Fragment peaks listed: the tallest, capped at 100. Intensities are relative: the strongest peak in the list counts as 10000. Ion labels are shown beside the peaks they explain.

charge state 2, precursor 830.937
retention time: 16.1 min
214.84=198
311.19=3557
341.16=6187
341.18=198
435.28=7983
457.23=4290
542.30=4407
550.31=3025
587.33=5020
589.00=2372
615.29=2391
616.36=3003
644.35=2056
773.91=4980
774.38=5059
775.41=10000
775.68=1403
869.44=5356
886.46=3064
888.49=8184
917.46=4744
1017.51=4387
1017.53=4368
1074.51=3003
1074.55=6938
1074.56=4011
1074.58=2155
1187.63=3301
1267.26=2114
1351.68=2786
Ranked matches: unknown
Precursor neutral mass: 1659.859 Da

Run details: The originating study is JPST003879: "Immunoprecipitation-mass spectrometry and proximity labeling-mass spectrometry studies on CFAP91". The sample analysed here came from Mus musculus. Protein cleavage by trypsin.